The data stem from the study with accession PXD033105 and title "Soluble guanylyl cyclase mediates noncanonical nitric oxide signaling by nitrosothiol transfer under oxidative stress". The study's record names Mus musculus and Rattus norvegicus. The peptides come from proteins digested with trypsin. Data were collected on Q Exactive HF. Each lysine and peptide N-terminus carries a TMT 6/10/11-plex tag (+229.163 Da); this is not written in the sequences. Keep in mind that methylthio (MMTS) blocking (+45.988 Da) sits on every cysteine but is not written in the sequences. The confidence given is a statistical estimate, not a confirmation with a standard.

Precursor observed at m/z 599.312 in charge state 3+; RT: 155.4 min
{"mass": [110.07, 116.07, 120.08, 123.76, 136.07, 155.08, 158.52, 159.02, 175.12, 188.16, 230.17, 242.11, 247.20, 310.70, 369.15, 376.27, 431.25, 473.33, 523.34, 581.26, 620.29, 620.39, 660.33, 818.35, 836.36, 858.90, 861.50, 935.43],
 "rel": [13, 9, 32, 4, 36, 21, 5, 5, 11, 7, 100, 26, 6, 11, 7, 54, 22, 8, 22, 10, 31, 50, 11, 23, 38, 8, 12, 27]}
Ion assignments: 376.27 y1+; 523.34 y2+; 620.39 y3+; 310.70 y3++; 861.50 y6+; 431.25 y6++; 620.29 b3+; 836.36 b5+; 935.43 b6+; 818.35 b5-H2O+; 155.08 internal PG; 242.11 internal PGS; 120.08 F immonium; 230.17 tag ion
ID: W[+31.9898]GDESVPGSPFK
Estimated probability: 85%
Alternative assignments: none in contention
Elemental formula: C76[13C]8H124N16[15N]2O25 | Theoretical neutral mass: 1794.9194 Da | Intensity explained: 77% | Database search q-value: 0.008 | Observed mass: 1794.914 Da